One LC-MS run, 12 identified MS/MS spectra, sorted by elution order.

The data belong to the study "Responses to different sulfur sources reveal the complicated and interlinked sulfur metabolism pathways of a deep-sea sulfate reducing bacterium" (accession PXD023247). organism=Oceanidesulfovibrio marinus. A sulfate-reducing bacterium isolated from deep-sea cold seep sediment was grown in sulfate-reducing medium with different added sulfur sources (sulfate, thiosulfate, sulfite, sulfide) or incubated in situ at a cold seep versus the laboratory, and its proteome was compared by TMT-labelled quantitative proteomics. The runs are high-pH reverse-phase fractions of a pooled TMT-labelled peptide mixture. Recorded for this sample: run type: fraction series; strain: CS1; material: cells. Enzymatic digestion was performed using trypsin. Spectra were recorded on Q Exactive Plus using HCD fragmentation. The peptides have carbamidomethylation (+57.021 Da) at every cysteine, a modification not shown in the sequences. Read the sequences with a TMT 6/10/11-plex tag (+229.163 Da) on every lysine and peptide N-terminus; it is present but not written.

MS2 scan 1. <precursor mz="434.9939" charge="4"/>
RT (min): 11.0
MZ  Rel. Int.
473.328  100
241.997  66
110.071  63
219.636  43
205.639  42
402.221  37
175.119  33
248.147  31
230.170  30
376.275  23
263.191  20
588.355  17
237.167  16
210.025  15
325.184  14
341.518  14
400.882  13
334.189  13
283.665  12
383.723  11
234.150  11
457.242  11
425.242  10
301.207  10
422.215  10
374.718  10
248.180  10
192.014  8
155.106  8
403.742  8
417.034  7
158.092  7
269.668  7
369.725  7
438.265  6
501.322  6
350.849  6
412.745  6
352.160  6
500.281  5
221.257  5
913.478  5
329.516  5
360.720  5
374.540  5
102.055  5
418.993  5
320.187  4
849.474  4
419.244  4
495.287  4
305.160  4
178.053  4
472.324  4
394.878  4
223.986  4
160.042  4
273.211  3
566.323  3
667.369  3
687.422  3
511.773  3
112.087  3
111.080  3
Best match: AHGATVM(ox)HVDPK - 0.99
Precursor mass error: +1.1 ppm
Cleavages seen: 11 of 11
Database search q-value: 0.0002
Peak assignments:
376.275 → y1
473.328 → y2
237.167 → y2 2+
588.355 → y3
687.422 → y4
412.745 → y5 2+
301.207 → b1
438.265 → b2
219.636 → b2 2+
495.287 → b3
248.147 → b3 2+
566.323 → b4
283.665 → b4 2+
667.369 → b5
334.189 → b5 2+
383.723 → b6 2+
913.478 → b7
457.242 → b7 2+
350.849 → b8 3+
422.215 → b10 3+
403.742 → y5-H2O 2+
325.184 → b5-H2O 2+
374.718 → b6-H2O 2+
849.474 → b7-CH4SO
273.211 → a1
418.993 → parent-CH4SO 4+
352.160 → HVD internal
110.071 → Imm-H
230.170 → intact tag
419.244 → parent-CH4SO 4+ M+1

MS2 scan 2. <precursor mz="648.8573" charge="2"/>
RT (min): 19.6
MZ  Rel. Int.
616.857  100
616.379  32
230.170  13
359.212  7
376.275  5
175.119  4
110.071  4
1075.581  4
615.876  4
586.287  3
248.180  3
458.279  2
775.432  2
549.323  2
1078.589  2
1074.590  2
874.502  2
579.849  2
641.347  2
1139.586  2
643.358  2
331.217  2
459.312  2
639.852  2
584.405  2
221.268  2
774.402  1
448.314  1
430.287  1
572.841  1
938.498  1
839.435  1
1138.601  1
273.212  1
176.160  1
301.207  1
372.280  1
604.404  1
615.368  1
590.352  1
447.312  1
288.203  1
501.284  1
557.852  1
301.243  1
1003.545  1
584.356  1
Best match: EVGQMM(ox)K - 0.85 or EVGQM(ox)MK - 0.05
Positional isomers that this scan does not fully resolve.
Precursor mass error: +1.3 ppm
Cleavages seen: 5 of 6
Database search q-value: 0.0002
Peak assignments (first sequence):
376.275 → y1
839.435 → y5
938.498 → y6
359.212 → b1
458.279 → b2
643.358 → b4
774.402 → b5
459.312 → y2-CH4SO
590.352 → y3-CH4SO
775.432 → y5-CH4SO
874.502 → y6-CH4SO
331.217 → a1
430.287 → a2
615.368 → a4
616.857 → parent-CH4SO 2+
639.852 → parent-H2O 2+
230.170 → intact tag

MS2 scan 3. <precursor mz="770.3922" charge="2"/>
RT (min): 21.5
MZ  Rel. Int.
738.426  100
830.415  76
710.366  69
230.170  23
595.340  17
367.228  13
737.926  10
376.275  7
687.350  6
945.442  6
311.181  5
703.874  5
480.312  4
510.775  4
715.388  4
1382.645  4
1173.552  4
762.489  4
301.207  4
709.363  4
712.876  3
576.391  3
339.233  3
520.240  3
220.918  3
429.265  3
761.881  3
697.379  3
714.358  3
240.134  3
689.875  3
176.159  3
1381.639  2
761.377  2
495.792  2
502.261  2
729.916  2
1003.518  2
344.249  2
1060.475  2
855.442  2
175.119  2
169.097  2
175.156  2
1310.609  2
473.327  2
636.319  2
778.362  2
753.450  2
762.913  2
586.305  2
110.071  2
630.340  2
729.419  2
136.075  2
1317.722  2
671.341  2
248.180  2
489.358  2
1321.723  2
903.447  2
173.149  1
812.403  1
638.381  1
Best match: HLDDPGRPAAFD - 0.99
Precursor mass error: +1.2 ppm
Cleavages seen: 7 of 11
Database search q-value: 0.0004
Peak assignments:
520.240 → y5
830.415 → y8
945.442 → y9
1060.475 → y10
1173.552 → y11
367.228 → b1
480.312 → b2
595.340 → b3
710.366 → b4
510.775 → b7 2+
630.340 → b10 2+
703.874 → b11 2+
812.403 → y8-H2O
1003.518 → b7-NH3
502.261 → b7-NH3 2+
586.305 → b9-NH3 2+
339.233 → a1
761.881 → parent-NH3 2+
169.097 → PA internal
240.134 → PAA internal
311.181 → PGR internal
110.071 → Imm-H
230.170 → intact tag

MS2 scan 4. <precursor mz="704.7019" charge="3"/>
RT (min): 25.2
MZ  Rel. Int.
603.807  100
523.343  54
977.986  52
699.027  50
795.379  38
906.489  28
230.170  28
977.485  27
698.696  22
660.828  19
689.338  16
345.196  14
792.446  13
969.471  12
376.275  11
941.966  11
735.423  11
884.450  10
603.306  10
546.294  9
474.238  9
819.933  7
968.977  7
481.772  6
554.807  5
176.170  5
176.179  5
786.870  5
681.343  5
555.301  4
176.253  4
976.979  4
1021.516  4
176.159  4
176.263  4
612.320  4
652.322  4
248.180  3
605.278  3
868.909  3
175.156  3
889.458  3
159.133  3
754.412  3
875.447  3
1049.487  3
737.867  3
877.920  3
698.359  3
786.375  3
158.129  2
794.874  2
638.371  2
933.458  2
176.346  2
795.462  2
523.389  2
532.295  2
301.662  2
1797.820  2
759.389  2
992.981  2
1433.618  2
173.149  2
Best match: DEMKEDNGPDFK - 0.99
Precursor mass error: +1.2 ppm
Cleavages seen: 11 of 11
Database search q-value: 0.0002
Peak assignments:
376.275 → y1
523.343 → y2
638.371 → y3
735.423 → y4
792.446 → y5
906.489 → y6
1021.516 → y7
754.412 → y9 2+
819.933 → y10 2+
884.450 → y11 2+
345.196 → b1
474.238 → b2
605.278 → b3
481.772 → b4 2+
546.294 → b5 2+
603.807 → b6 2+
660.828 → b7 2+
689.338 → b8 2+
737.867 → b9 2+
795.379 → b10 2+
868.909 → b11 2+
889.458 → y6-NH3
875.447 → y11-H2O 2+
652.322 → b7-NH3 2+
786.375 → b10-H2O 2+
786.870 → b10-NH3 2+
698.696 → parent-H2O 3+
699.027 → parent-NH3 3+
230.170 → intact tag

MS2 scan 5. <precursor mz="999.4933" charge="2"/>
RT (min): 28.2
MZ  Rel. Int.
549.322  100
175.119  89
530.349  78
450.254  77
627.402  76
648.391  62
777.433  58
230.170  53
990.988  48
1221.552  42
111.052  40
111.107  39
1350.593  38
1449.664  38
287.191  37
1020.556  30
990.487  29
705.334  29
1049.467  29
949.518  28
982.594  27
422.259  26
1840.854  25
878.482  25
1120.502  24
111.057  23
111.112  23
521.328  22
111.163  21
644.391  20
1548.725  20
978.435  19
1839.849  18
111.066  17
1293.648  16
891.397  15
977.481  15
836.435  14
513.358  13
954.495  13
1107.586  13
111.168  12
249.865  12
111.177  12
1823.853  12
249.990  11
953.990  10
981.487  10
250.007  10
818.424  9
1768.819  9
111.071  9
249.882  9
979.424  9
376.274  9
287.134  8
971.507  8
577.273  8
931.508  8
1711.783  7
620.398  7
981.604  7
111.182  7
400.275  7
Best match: GYVVETAASGEQCLER - 0.99
Precursor mass error: -0.3 ppm
Cleavages seen: 12 of 15
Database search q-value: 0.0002
Peak assignments:
175.119 → y1
577.273 → y4
705.334 → y5
891.397 → y7
978.435 → y8
1049.467 → y9
1120.502 → y10
1221.552 → y11
1350.593 → y12
1449.664 → y13
1548.725 → y14
1711.783 → y15
287.191 → b1
450.254 → b2
549.322 → b3
648.391 → b4
777.433 → b5
878.482 → b6
949.518 → b7
1020.556 → b8
1107.586 → b9
1293.648 → b11
1823.853 → b15
287.134 → y2-NH3
931.508 → b7-H2O
422.259 → a2
521.328 → a3
620.398 → a4
990.487 → parent-H2O 2+
990.988 → parent-NH3 2+
230.170 → intact tag

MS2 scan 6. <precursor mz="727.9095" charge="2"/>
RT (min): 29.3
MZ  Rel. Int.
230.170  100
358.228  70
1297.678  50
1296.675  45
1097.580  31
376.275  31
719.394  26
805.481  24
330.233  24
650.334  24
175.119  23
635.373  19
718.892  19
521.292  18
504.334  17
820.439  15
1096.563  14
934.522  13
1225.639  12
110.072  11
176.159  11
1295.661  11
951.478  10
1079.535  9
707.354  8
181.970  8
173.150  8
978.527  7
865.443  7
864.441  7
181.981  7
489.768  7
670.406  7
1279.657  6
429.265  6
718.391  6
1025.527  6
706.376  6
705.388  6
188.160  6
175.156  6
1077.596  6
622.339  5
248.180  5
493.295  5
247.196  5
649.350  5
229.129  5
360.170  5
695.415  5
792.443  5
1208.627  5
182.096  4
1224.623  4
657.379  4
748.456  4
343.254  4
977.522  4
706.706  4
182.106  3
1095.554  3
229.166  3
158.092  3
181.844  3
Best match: QYEGLMQK - 0.99
Precursor mass error: +2.7 ppm
Cleavages seen: 7 of 7
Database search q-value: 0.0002
Peak assignments:
376.275 → y1
504.334 → y2
635.373 → y3
748.456 → y4
805.481 → y5
934.522 → y6
1097.580 → y7
358.228 → b1
521.292 → b2
650.334 → b3
707.354 → b4
820.439 → b5
951.478 → b6
1079.535 → b7
330.233 → a1
493.295 → a2
622.339 → a3
792.443 → a5
719.394 → parent-NH3 2+
230.170 → intact tag

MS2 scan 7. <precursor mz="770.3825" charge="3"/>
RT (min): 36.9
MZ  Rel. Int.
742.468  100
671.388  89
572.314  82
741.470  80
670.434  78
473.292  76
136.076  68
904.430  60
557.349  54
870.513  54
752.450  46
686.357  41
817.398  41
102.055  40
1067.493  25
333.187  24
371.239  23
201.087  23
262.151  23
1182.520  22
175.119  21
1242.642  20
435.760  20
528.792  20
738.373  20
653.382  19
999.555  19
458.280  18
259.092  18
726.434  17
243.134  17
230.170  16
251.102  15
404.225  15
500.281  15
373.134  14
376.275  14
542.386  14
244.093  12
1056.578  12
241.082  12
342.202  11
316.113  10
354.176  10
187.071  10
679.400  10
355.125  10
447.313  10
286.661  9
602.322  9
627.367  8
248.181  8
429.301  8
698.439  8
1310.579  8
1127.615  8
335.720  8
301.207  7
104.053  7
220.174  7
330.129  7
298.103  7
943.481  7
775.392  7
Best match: EVVLAEEGADYSMNPAAASR - 0.99
Precursor mass error: +2.1 ppm
Cleavages seen: 17 of 19
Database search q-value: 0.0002
Peak assignments:
175.119 → y1
262.151 → y2
333.187 → y3
404.225 → y4
572.314 → y6
286.661 → y6 2+
686.357 → y7
817.398 → y8
904.430 → y9
1067.493 → y10
1182.520 → y11
1310.579 → y13
458.280 → b2
557.349 → b3
670.434 → b4
741.470 → b5
870.513 → b6
999.555 → b7
1056.578 → b8
1127.615 → b9
1242.642 → b10
187.071 → EG internal
201.087 → AE internal
241.082 → EE-H2O internal
244.093 → GAD internal
251.102 → YS internal
259.092 → EE internal
298.103 → EEG-H2O internal
316.113 → EEG internal
330.129 → AEE internal
354.176 → NPAA internal
373.134 → EGAD internal
102.055 → Imm-E
104.053 → Imm-M
136.076 → Imm-Y
230.170 → intact tag

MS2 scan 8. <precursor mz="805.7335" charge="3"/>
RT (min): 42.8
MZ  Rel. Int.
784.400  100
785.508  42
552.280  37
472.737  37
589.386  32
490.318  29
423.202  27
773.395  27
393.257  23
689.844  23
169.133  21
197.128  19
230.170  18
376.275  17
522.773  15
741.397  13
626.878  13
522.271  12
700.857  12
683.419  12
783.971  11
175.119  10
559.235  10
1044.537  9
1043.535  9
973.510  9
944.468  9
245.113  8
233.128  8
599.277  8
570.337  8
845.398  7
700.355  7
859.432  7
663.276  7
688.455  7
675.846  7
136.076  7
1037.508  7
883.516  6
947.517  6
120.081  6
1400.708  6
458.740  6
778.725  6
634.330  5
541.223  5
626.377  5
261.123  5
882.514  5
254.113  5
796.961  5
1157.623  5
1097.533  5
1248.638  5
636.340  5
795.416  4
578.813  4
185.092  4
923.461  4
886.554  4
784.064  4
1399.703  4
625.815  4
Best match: MLRPTCDFQPLEQFM(ox)TR - 0.90
Precursor mass error: +1.6 ppm
Cleavages seen: 7 of 16
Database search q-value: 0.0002
Peak assignments:
175.119 → y1
423.202 → y3
1037.508 → y8
552.280 → b7 2+
625.815 → b8 2+
689.844 → b9 2+
859.432 → b12 2+
923.461 → b13 2+
634.330 → y5-CH4SO
973.510 → y8-CH4SO
1248.638 → y10-CH4SO
784.400 → parent-CH4SO 3+
120.081 → Imm-F
230.170 → intact tag
Probable co-eluting peptide: EHGYEVVLNEPYPSSATDLTPVVNK, 4+, precursor 804.93. Ions: y1 376.275, y2 490.318, y3 589.386, y4 688.455, y5 785.508, b5 845.398, y6 886.554, b6 944.468, b7 1043.535, b10 1399.703

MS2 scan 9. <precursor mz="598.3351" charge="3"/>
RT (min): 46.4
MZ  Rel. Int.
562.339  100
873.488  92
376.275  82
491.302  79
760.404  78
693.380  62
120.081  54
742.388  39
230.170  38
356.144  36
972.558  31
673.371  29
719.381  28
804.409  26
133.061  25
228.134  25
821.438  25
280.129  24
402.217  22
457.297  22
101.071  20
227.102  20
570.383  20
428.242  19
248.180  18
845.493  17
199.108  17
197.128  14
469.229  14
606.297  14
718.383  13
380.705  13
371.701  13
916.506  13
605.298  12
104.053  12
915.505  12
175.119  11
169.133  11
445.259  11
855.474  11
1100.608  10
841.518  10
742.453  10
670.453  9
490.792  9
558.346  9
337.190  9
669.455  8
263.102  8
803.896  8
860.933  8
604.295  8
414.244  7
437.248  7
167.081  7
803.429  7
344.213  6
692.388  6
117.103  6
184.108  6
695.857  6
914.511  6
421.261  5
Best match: TNLDSLVQMADK - 0.99
Precursor mass error: +1.6 ppm
Cleavages seen: 10 of 11
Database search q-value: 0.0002
Peak assignments:
376.275 → y1
491.302 → y2
562.339 → y3
693.380 → y4
821.438 → y5
445.259 → b2
558.346 → b3
673.371 → b4
760.404 → b5
873.488 → b6
972.558 → b7
1100.608 → b8
803.429 → y5-H2O
804.409 → y5-NH3
402.217 → y5-H2O 2+
742.388 → b5-H2O
855.474 → b6-H2O
845.493 → a6
228.134 → NL internal
101.071 → Imm-Q
104.053 → Imm-M
230.170 → intact tag

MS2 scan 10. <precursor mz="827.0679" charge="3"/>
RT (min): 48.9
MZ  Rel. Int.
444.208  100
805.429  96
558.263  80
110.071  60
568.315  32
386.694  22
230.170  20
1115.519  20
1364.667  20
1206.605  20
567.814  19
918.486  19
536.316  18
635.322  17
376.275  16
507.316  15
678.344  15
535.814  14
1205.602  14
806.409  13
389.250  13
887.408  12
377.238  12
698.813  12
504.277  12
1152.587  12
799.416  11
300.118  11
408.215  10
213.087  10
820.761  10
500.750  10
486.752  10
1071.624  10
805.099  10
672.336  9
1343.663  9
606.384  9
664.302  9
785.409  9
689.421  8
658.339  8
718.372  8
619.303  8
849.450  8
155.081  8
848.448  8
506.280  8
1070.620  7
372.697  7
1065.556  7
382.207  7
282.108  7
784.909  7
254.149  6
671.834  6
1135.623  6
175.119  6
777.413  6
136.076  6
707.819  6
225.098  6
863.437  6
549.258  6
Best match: FEEHDIDPDSFLSVDDLTR - 0.99
Precursor mass error: +2.6 ppm
Cleavages seen: 15 of 18
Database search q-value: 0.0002
Peak assignments:
175.119 → y1
389.250 → y3
504.277 → y4
619.303 → y5
718.372 → y6
918.486 → y8
1065.556 → y9
1152.587 → y10
1364.667 → y12
377.238 → b1
506.280 → b2
635.322 → b3
386.694 → b4 2+
887.408 → b5
444.208 → b5 2+
500.750 → b6 2+
1115.519 → b7
558.263 → b7 2+
664.302 → b9 2+
707.819 → b10 2+
549.258 → b7-H2O 2+
698.813 → b10-H2O 2+
213.087 → DP internal
282.108 → PDS-H2O internal
300.118 → PDS internal
110.071 → Imm-H
230.170 → intact tag
Probable co-eluting peptide: FWDVALEDHPGVQM(ox)VMK, 3+, precursor 826.10. Ions: y1 376.275, y2 507.316, y3 606.384, b3 678.344, b4 777.413, b5 848.448, b8 1205.602

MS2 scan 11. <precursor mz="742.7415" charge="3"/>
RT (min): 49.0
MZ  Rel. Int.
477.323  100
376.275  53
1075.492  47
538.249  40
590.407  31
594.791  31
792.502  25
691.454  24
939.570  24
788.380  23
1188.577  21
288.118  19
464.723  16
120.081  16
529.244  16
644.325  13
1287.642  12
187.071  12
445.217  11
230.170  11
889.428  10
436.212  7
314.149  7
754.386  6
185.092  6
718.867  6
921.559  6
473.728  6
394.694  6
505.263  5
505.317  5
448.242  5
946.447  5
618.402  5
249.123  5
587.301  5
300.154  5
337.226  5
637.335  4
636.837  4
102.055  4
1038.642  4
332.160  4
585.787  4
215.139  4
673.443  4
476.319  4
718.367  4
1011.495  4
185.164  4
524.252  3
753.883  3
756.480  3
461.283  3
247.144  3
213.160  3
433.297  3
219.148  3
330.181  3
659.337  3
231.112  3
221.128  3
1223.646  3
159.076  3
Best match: AM(ox)GPGETGELVFTTLTK - 0.99
Precursor mass error: +0.3 ppm
Cleavages seen: 14 of 16
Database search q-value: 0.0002
Peak assignments:
376.275 → y1
477.323 → y2
590.407 → y3
691.454 → y4
792.502 → y5
939.570 → y6
1038.642 → y7
448.242 → b2
505.263 → b3
659.337 → b5
788.380 → b6
889.428 → b7
946.447 → b8
1075.492 → b9
1188.577 → b10
1287.642 → b11
673.443 → y4-H2O
337.226 → y4-H2O 2+
921.559 → y6-H2O
461.283 → y6-H2O 2+
1011.495 → b9-CH4SO
1223.646 → b11-CH4SO
159.076 → TG internal
185.164 → LV-CO internal
187.071 → GE internal
213.160 → LV internal
215.139 → TL internal
219.148 → VF-CO internal
221.128 → FT-CO internal
231.112 → FT-H2O internal
247.144 → VF internal
249.123 → FT internal
288.118 → GET internal
300.154 → GEL internal
102.055 → Imm-E
120.081 → Imm-F
230.170 → intact tag

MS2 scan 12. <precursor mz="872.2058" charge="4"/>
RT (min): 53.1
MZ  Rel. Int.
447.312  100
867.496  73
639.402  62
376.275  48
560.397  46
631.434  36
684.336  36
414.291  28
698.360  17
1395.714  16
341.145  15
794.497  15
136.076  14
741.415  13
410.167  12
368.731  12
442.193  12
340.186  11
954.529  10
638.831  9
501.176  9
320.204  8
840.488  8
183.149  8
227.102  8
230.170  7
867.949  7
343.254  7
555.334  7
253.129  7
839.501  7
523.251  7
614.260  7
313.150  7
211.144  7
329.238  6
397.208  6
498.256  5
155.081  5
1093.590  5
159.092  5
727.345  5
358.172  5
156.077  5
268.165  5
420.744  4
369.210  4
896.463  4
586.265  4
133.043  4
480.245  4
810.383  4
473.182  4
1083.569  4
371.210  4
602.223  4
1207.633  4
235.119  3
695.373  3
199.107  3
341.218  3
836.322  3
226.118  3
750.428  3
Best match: LAPQPMPENCLLTGPLEPTNECYAIAK - 0.99
Precursor mass error: +3.7 ppm
Cleavages seen: 16 of 26
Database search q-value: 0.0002
Peak assignments:
376.275 → y1
447.312 → y2
560.397 → y3
631.434 → y4
794.497 → y5
954.529 → y6
1083.569 → y7
1395.714 → y10
698.360 → y10 2+
867.949 → y13 2+
896.463 → y14 2+
343.254 → b1
414.291 → b2
639.402 → b4
867.496 → b6
1093.590 → b8
1207.633 → b9
839.501 → a6
155.081 → GP internal
183.149 → PL-CO internal
199.107 → PT internal
211.144 → PL internal
226.118 → PQ internal
227.102 → PE internal
268.165 → GPL internal
313.150 → PTN internal
340.186 → PLE internal
341.145 → PEN internal
369.210 → LTGP internal
397.208 → GPLE internal
442.193 → EPTN internal
501.176 → PENC internal
602.223 → PTNEC internal
614.260 → PENCL internal
727.345 → PENCLL internal
133.043 → Imm-C(cam)
136.076 → Imm-Y
230.170 → intact tag